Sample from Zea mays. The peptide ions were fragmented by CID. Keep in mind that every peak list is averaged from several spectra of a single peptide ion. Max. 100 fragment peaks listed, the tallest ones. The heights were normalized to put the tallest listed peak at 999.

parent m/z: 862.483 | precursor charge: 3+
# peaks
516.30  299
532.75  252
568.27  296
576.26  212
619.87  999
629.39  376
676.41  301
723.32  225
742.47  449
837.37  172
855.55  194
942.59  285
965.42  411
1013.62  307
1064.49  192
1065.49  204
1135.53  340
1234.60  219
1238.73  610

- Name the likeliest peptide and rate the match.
  VEEAFFNQVAVLPQASLILLANAK (0.99)

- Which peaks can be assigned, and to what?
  {"619.87": "y12 2+", "1238.73": "y12", "742.47": "y7", "965.42": "b8", "629.39": "y6", "1135.53": "b10", "1013.62": "y10", "676.41": "y13 2+", "516.30": "y5", "942.59": "y9", "723.32": "b6", "1234.60": "b11", "576.26": "b5", "1065.49": "b9 13C", "855.55": "y8", "1064.49": "b9", "837.37": "b7"}

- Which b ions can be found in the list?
  b5, b6, b7, b8, b9, b10 and b11.

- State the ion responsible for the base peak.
  m/z 619.87 is y12 2+: the last 12 residues (PQASLILLANAK), charge 2+.